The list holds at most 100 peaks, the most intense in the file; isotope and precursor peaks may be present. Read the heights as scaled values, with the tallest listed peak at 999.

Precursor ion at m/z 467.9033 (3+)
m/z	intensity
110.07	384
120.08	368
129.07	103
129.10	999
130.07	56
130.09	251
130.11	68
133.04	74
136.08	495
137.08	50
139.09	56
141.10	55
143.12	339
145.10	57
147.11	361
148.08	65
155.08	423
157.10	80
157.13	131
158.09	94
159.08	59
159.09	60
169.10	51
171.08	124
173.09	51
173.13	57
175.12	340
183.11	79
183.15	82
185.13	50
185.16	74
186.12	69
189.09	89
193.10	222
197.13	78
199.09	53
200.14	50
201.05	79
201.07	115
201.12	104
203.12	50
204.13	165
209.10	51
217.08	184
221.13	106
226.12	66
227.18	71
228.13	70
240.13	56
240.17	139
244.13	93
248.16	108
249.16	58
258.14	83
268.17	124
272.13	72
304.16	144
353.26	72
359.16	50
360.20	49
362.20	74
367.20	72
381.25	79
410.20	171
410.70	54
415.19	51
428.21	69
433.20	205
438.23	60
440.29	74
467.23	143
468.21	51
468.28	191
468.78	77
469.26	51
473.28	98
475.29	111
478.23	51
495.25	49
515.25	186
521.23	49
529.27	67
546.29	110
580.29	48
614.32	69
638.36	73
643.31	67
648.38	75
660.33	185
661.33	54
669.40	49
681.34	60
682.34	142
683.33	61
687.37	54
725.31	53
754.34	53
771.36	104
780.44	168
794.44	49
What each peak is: 175.12 (y1+ +R), 304.16 (y2+ +E), 433.20 (y3+ +E), 546.29 (y4+ +I), 660.33 (y5+ +N), 244.13 (b2+ +DK), 359.16 (b3+ +D), 515.25 (b5+ +GV), 614.32 (b6+ +V), 158.09 (y1-NH3+), 415.19 (y3-H2O+), 643.31 (y5-NH3+), 771.36 (y6-NH3+), 226.12 (b2-H2O+), 171.08 (b3-H2O++), 661.33 (y5+ iso1)
Plausible peptides:
* DKDGVVQNIEER (99%)
Theoretical neutral mass: 1400.6896 Da
Mass error: -1.1 ppm
Bond coverage: 9 of 11
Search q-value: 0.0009
Source protein: Moesin/ezrin/radixin homolog 1 (GEV33_008956, A0A8J6LA58)
Residues: 2994-3005
Organism: Tenebrio molitor
Residues the ladder does not order: D1-K2, G4-V5

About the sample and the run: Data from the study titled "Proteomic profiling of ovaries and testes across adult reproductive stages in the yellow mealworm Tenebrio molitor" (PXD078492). The sample is from Tenebrio molitor. Sample details: material: ovary; time: 1 days post-eclosion. The digest was prepared with trypsin. Measured on Q Exactive HF (HCD).